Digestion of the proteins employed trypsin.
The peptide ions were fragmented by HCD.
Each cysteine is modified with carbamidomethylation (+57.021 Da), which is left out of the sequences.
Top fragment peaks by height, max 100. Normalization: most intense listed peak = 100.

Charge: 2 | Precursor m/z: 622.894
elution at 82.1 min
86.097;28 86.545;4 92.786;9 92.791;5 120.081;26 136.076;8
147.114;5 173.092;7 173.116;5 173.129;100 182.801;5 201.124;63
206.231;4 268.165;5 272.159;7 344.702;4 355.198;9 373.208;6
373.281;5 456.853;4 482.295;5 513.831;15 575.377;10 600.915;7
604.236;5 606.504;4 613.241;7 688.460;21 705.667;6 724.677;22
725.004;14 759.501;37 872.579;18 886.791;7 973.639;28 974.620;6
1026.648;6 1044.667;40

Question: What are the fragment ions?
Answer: 147.11: y1 | 373.28: y3 | 575.38: y5 | 688.46: y6 | 759.50: y7 | 872.58: y8 | 973.64: y9 | 1044.67: y10 | 201.12: b2 | 272.16: b3 | 373.21: b4 | 1026.65: y10-H2O | 513.83: y10-H2O²⁺ | 355.20: b4-H2O | 173.13: a2 | 173.09: int(AT) | 86.10: imm L/I

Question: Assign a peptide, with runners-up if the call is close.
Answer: SIATLAITTLLK
Est. probability: 0.99
Also possible: -